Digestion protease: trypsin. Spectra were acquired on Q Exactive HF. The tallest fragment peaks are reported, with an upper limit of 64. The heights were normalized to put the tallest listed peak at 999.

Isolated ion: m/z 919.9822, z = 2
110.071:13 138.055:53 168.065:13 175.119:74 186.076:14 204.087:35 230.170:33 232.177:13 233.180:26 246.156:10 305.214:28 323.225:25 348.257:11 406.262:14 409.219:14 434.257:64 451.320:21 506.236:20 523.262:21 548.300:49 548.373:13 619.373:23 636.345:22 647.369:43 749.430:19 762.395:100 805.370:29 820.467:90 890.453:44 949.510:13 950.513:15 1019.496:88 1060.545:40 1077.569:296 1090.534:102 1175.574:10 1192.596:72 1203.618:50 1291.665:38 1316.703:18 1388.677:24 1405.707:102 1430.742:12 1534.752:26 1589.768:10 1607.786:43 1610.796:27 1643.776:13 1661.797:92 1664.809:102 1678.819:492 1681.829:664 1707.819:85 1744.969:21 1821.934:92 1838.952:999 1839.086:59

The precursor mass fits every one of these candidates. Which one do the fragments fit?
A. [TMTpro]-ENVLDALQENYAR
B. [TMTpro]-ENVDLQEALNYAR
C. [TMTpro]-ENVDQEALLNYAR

Answer: C
Number of matched b and y ions: 12 for A, 16 for B and 22 for C.

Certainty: almost certain
Annotated peaks: y1 = 175.119, y2 = 246.156, intact tag = 305.214, a1 = 406.262, y3 = 409.219, b1 = 434.257, y4-NH3 = 506.236, y4 = 523.262, b2 = 548.300, a3 = 619.373, y5 = 636.345, b3 = 647.369, y6 = 749.430, b4 = 762.395, y7 = 820.467, b5 = 890.453, y8 = 949.510, y8 M+1 = 950.513, b6 = 1019.496, y9-NH3 = 1060.545, y9 = 1077.569, b7 = 1090.534, y10-NH3 = 1175.574, y10 = 1192.596, b8 = 1203.618, y11 = 1291.665, b9 = 1316.703, y12-NH3 = 1388.677, y12 = 1405.707, b10 = 1430.742, parent = 1838.952